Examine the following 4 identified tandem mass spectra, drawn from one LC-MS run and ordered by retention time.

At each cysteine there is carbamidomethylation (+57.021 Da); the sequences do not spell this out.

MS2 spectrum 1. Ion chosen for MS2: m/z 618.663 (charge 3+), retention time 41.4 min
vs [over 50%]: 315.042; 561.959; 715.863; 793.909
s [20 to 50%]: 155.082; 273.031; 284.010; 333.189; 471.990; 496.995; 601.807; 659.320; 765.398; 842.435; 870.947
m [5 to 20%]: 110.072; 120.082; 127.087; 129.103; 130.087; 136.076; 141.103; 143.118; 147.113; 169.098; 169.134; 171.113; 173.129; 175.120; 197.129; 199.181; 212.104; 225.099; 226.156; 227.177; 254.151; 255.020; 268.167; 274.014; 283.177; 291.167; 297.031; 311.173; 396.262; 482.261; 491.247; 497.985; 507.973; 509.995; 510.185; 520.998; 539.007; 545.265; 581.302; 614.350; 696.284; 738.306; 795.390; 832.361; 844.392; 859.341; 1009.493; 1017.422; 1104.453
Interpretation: LGPGVIDLTRPEDAEGSK [0.99]
PTMs: none; Molecular formula: C79H132N22O29; Bond coverage: 11 of 17; Neutral mass: 1852.967 Da
Assigned peaks: 129.10 -> y1-18, 130.09 -> y1-17, 143.12 -> a2, 147.11 -> y1, 171.11 -> b2, 212.10 -> int(GPG), 254.15 -> int(PGV), 268.17 -> b3, 291.17 -> y3, 311.17 -> int(GPGV), 482.26 -> int(PGVID), 491.25 -> y5, 545.27 -> y10^2+, 561.96 -> y16^3+, 601.81 -> y11^2+, 659.32 -> y12^2+, 715.86 -> y13^2+, 765.40 -> y14^2+, 793.91 -> y15^2+, 842.44 -> y16^2+, 870.95 -> y17^2+

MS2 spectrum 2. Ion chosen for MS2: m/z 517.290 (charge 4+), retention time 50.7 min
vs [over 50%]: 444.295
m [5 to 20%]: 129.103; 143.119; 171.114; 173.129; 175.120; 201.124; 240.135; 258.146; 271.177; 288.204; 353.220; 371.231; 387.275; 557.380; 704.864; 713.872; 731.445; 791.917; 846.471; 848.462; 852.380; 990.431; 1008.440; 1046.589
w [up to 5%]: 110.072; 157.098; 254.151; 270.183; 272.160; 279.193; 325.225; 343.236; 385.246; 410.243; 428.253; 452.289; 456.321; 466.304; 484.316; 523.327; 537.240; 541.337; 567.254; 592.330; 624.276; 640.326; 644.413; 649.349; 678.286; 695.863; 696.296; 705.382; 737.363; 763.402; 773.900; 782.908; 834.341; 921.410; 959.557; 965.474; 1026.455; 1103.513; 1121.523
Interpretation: VASLIGVEGGHSIDSSLGVLR [0.99]
PTMs: none; Molecular formula: C89H152N26O30; Bond coverage: 18 of 20; Neutral mass: 2065.131 Da
Assigned peaks: 110.07 -> Imm-H, 129.10 -> int(GV-28), 143.12 -> a2, 157.10 -> int(GV), 171.11 -> b2, 173.13 -> int(SL-28), 175.12 -> y1, 201.12 -> int(SL), 240.14 -> b3-18, 254.15 -> int(ASL-18), 258.15 -> b3, 270.18 -> int(IGV), 271.18 -> y2-17, 272.16 -> int(ASL), 279.19 -> y5^2+, 288.20 -> y2, 343.24 -> a4, 353.22 -> b4-18, 371.23 -> b4, 385.25 -> int(ASLI), 387.28 -> y3, 444.30 -> y4, 456.32 -> a5, 466.30 -> b5-18, 484.32 -> b5, 523.33 -> b6-18, 541.34 -> b6, 557.38 -> y5, 592.33 -> y11^2+, 644.41 -> y6, 649.35 -> y13^2+, 704.86 -> y14-18^2+, 713.87 -> y14^2+, 731.45 -> y7, 763.40 -> y15^2+, 782.91 -> y16-18^2+, 791.92 -> y16^2+, 846.47 -> y8, 848.46 -> y17^2+, 959.56 -> y9, 1046.59 -> y10

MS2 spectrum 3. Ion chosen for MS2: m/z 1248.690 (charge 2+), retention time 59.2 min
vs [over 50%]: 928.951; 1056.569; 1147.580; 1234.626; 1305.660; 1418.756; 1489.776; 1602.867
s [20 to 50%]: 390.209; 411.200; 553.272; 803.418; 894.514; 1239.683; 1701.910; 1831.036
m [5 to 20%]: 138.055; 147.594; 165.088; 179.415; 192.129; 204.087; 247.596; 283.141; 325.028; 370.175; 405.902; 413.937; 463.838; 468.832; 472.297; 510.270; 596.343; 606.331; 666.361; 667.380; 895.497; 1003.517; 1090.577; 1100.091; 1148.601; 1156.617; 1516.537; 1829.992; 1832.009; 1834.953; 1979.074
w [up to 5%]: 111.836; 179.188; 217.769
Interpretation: LALSPNAQVLALASGSSIHLYNTR [0.99]
PTMs: none; Molecular formula: C110H182N32O34; Bond coverage: 18 of 23; Neutral mass: 2495.365 Da
Assigned peaks: 283.14 -> int(PNA), 370.18 -> int(SPNA), 390.21 -> y3, 411.20 -> int(PNAQ), 510.27 -> int(PNAQV), 553.27 -> y4, 596.34 -> b6, 666.36 -> y5, 667.38 -> b7, 803.42 -> y6, 894.51 -> b9, 1003.52 -> y8, 1056.57 -> y20^2+, 1090.58 -> y9, 1100.09 -> y21^2+, 1147.58 -> y10, 1156.62 -> y22^2+, 1234.63 -> y11, 1239.68 -> parent-18^2+, 1305.66 -> y12, 1418.76 -> y13, 1489.78 -> y14, 1602.87 -> y15, 1701.91 -> y16, 1829.99 -> y17, 1831.04 -> b19

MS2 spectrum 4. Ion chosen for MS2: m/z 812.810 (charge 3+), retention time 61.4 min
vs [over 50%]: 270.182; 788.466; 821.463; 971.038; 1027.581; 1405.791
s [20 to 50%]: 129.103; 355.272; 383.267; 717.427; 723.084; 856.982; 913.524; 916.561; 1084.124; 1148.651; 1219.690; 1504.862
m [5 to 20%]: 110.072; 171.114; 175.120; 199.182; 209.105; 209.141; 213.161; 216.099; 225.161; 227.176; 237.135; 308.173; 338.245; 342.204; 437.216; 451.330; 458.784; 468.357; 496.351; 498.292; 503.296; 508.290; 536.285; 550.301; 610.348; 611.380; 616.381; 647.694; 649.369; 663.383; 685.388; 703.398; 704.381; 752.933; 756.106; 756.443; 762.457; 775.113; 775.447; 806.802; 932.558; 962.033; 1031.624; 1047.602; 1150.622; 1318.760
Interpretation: LGVLIDLAHVSVATMKATLQLSR [0.99]
PTMs: none; Molecular formula: C108H190N30O31S; Bond coverage: 20 of 22; Neutral mass: 2435.408 Da
Assigned peaks: 110.07 -> Imm-H, 171.11 -> b2, 175.12 -> y1, 199.18 -> int(LI-28), 209.11 -> int(AH), 209.14 -> int(HV-28), 213.16 -> int(VL), 227.18 -> int(LI), 237.14 -> int(HV), 270.18 -> b3, 308.17 -> int(AHV), 342.20 -> int(LID), 355.27 -> a4, 383.27 -> b4, 437.22 -> int(DLAH), 458.78 -> y8^2+, 468.36 -> a5, 496.35 -> b5, 503.30 -> y4, 610.35 -> y11^2+, 611.38 -> b6, 616.38 -> y5, 703.40 -> y13^2+, 717.43 -> y6, 723.08 -> y20^3+, 752.93 -> y14^2+, 756.11 -> y21^3+, 756.44 -> y21^3+ isotope, 775.11 -> y22^3+, 775.45 -> y22^3+ isotope, 788.47 -> y7, 806.80 -> parent-18^3+, 821.46 -> y15^2+, 856.98 -> y16^2+, 913.52 -> y17^2+, 916.56 -> y8, 932.56 -> b9, 962.03 -> y18-18^2+, 971.04 -> y18^2+, 1027.58 -> y19^2+, 1031.62 -> b10, 1047.60 -> y9, 1084.12 -> y20^2+, 1148.65 -> y10, 1219.69 -> y11, 1318.76 -> y12, 1405.79 -> y13, 1504.86 -> y14

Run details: The sample under study is from Homo sapiens. Protein cleavage by trypsin. MS2 fragmentation method: HCD.